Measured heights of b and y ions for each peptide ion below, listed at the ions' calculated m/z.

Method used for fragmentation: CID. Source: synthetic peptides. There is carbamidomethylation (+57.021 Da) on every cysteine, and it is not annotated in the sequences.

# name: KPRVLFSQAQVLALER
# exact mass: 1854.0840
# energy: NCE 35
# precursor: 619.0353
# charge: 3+
226.155 Th, 20 b2
244.645 Th, 20 y4^2
297.708 Th, 20 b5^2
301.187 Th, 10 y5^2
304.162 Th, 40 y2
371.242 Th, 40 b6^2
382.256 Th, 30 b3
414.751 Th, 50 y7^2
417.246 Th, 130 y3
450.269 Th, 20 y8^2
478.787 Th, 180 b8^2
481.325 Th, 60 b4
488.283 Th, 360 y4
514.298 Th, 420 y9^2
557.814 Th, 80 y10^2
578.335 Th, 460 b10^2
594.409 Th, 110 b5
601.367 Th, 999 y5
627.870 Th, 230 b11^2
631.349 Th, 20 y11^2
684.411 Th, 410 b12^2
687.891 Th, 30 y12^2
700.435 Th, 430 y6
719.930 Th, 190 b13^2
737.425 Th, 20 y13^2
741.477 Th, 100 b6
776.472 Th, 140 b14^2
815.475 Th, 40 y14^2
828.509 Th, 310 b7
840.993 Th, 70 b15^2
864.002 Th, 110 y15^2
899.531 Th, 160 y8
956.568 Th, 60 b8
1027.605 Th, 90 b9
1114.621 Th, 10 y10
1155.663 Th, 20 b10

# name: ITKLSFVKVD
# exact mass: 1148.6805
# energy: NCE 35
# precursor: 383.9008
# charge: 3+
215.139 Th, 20 b2
230.642 Th, 20 y4^2
304.176 Th, 30 y5^2
345.713 Th, 20 b6^2
361.208 Th, 30 y3
459.295 Th, 10 b8^2
460.277 Th, 80 y4
468.282 Th, 200 y8^2
518.805 Th, 999 y9^2
607.345 Th, 20 y5
694.377 Th, 20 y6
807.461 Th, 30 y7

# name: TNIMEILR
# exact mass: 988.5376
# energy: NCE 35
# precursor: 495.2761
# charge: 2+
175.119 Th, 100 y1
216.098 Th, 649 b2
288.203 Th, 150 y2
329.182 Th, 350 b3
387.731 Th, 100 y6^2
401.287 Th, 200 y3
460.222 Th, 100 b4
530.330 Th, 500 y4
589.265 Th, 50 b5
661.370 Th, 999 y5
702.349 Th, 100 b6
774.454 Th, 699 y6

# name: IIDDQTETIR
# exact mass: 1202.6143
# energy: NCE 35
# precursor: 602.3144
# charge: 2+
175.119 Th, 30 y1
227.175 Th, 160 b2
288.203 Th, 40 y2
342.202 Th, 60 b3
389.251 Th, 110 y3
457.229 Th, 60 b4
489.230 Th, 30 y8^2
518.293 Th, 90 y4
545.772 Th, 80 y9^2
585.288 Th, 90 b5
619.341 Th, 190 y5
686.336 Th, 40 b6
747.400 Th, 110 y6
815.378 Th, 50 b7
862.427 Th, 140 y7
916.426 Th, 20 b8
977.453 Th, 999 y8
1029.510 Th, 70 b9
1090.537 Th, 30 y9

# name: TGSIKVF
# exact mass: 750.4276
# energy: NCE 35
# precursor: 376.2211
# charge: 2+
159.076 Th, 509 b2
166.086 Th, 460 y1
246.108 Th, 170 b3
265.155 Th, 100 y2
293.682 Th, 20 b6^2
297.186 Th, 80 y5^2
325.697 Th, 20 y6^2
359.193 Th, 90 b4
393.250 Th, 240 y3
487.287 Th, 90 b5
506.334 Th, 320 y4
586.356 Th, 599 b6
593.366 Th, 999 y5
650.387 Th, 200 y6

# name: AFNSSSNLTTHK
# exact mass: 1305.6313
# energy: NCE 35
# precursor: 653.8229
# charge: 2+
219.113 Th, 80 b2
284.172 Th, 80 y2
333.156 Th, 80 b3
385.219 Th, 170 y3
420.188 Th, 80 b4
444.233 Th, 50 y8^2
486.267 Th, 300 y4
487.749 Th, 110 y9^2
507.220 Th, 40 b5
544.770 Th, 999 y10^2
580.770 Th, 30 b11^2
594.252 Th, 40 b6
599.351 Th, 140 y5
618.304 Th, 340 y11^2
708.295 Th, 30 b7
713.394 Th, 270 y6
800.426 Th, 659 y7
821.379 Th, 100 b8
887.458 Th, 599 y8
922.427 Th, 60 b9
974.490 Th, 529 y9
1023.474 Th, 50 b10
1088.533 Th, 380 y10
1160.533 Th, 150 b11

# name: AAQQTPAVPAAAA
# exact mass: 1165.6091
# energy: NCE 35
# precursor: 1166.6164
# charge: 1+
400.219 Th, 50 y5
499.287 Th, 10 y6
500.246 Th, 40 b5
667.377 Th, 190 y8
668.336 Th, 40 b7
767.405 Th, 999 b8
768.425 Th, 100 y9
896.484 Th, 20 y10
935.495 Th, 70 b10
1006.532 Th, 240 b11
1024.542 Th, 30 y11
1077.569 Th, 350 b12

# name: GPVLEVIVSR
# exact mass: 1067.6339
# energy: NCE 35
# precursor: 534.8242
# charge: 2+
155.081 Th, 40 b2
175.119 Th, 50 y1
254.150 Th, 240 b3
262.151 Th, 330 y2
361.219 Th, 519 y3
367.234 Th, 270 b4
408.253 Th, 20 y7^2
457.787 Th, 40 y8^2
474.303 Th, 609 y4
496.277 Th, 380 b5
506.314 Th, 50 y9^2
573.372 Th, 679 y5
595.345 Th, 390 b6
702.414 Th, 999 y6
708.429 Th, 390 b7
807.497 Th, 350 b8
815.499 Th, 789 y7
894.529 Th, 100 b9
914.567 Th, 110 y8

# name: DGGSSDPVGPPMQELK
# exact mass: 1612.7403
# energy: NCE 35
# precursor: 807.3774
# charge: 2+
260.197 Th, 30 y2
317.109 Th, 40 b4
389.239 Th, 30 y3
404.141 Th, 10 b5
517.298 Th, 40 y4
519.168 Th, 220 b6
548.297 Th, 90 y10^2
605.810 Th, 30 y11^2
616.221 Th, 20 b7
648.339 Th, 20 y5
649.326 Th, 40 y12^2
692.842 Th, 60 y13^2
715.289 Th, 679 b8
721.353 Th, 40 y14^2
745.391 Th, 70 y6
749.864 Th, 160 y15^2
772.311 Th, 350 b9
842.444 Th, 500 y7
869.364 Th, 20 b10
899.466 Th, 999 y8
998.534 Th, 40 y9
1095.587 Th, 649 y10
1097.457 Th, 170 b12
1210.614 Th, 70 y11
1225.515 Th, 40 b13
1297.646 Th, 40 y12
1354.558 Th, 40 b14
1467.642 Th, 70 b15

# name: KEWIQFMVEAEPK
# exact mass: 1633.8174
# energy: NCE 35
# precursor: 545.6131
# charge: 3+
244.166 Th, 190 y2
258.145 Th, 20 b2
279.158 Th, 30 b4^2
287.148 Th, 30 y5^2
336.682 Th, 230 y6^2
343.187 Th, 290 b5^2
373.208 Th, 180 y3
402.202 Th, 240 y7^2
416.721 Th, 320 b6^2
444.224 Th, 709 b3
475.736 Th, 320 y8^2
482.241 Th, 719 b7^2
531.776 Th, 779 b8^2
557.308 Th, 260 b4
573.288 Th, 869 y5
596.297 Th, 390 b9^2
631.816 Th, 390 b10^2
672.356 Th, 999 y6
685.367 Th, 290 b5
689.347 Th, 40 y11^2
696.337 Th, 390 b11^2
744.863 Th, 10 b12^2
753.869 Th, 30 y12^2
803.397 Th, 210 y7
832.435 Th, 340 b6
950.465 Th, 240 y8
963.476 Th, 200 b7
1062.544 Th, 40 b8

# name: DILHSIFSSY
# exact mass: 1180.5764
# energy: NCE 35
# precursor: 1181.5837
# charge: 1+
479.261 Th, 311 b4
503.214 Th, 11 y4
566.293 Th, 488 b5
616.298 Th, 33 y5
679.377 Th, 466 b6
703.330 Th, 22 y6
826.446 Th, 999 b7
840.389 Th, 389 y7
913.478 Th, 444 b8
953.473 Th, 222 y8
1000.510 Th, 344 b9
1066.557 Th, 100 y9